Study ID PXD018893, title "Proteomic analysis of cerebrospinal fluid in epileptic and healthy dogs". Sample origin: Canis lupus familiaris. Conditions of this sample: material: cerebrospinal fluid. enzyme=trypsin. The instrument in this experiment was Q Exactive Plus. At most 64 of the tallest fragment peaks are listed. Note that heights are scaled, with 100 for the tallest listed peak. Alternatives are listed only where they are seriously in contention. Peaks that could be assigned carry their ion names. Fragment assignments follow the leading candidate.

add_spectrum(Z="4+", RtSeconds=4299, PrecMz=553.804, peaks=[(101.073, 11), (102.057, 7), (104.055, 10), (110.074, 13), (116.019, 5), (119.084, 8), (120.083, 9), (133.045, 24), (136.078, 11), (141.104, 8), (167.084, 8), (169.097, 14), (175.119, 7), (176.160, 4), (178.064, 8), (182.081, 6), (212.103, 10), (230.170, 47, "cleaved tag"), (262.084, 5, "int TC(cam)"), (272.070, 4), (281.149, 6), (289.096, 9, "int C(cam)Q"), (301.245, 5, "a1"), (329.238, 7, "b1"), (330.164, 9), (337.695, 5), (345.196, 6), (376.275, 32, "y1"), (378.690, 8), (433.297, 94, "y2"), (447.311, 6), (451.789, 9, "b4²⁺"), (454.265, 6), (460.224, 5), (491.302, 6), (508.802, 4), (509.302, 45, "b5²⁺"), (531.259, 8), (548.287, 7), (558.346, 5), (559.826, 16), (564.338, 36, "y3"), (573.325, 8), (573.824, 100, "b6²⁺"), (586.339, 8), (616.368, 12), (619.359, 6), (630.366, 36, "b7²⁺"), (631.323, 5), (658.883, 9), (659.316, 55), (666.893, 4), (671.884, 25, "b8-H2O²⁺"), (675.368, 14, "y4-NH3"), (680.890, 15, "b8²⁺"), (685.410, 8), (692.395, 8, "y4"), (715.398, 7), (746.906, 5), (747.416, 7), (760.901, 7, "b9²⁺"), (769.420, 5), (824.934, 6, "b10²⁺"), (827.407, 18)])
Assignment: (tmt)-VSEK(tmt)DEITC(cam)QMGK(tmt), high
Molecular formula: C85[13C]12H165N20[15N]3O30S2
Monoisotopic mass: 2211.1848 Da
Intensity explained: 54%
Bonds covered: 10 of 12
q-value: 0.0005
Source protein: Complement factor H (CFH, A0A8C0S2A6)
Location: 911-923